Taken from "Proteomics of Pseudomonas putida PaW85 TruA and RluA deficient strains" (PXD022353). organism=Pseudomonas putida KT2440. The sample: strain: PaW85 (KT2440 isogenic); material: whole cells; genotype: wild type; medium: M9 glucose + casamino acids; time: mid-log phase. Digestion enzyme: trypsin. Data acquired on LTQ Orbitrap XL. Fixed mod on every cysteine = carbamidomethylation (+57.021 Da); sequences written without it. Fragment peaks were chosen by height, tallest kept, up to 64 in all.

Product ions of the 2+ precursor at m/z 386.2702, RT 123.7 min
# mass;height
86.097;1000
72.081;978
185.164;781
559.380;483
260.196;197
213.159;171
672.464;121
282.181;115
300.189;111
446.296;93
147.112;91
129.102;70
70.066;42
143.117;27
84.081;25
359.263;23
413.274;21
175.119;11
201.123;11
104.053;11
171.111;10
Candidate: VILSVLK, probability 40%; or VILSVIK, probability 40%; or VIISVLK, probability 15%; or VLLSVLK, probability 5%
Mass alone cannot separate the I and L versions.
Measured neutral mass: 770.526 Da
Interpreted peaks (top candidate):
72.081  Imm-V
84.081  Imm-K-NH3
86.097  Imm-L/I
129.102  y1-H2O
147.112  y1
185.164  a2
201.123  int. LS
213.159  b2
260.196  y2
282.181  int. LSV-H2O
300.189  int. LSV
359.263  y3
413.274  b4
446.296  y4
559.380  y5
672.464  y6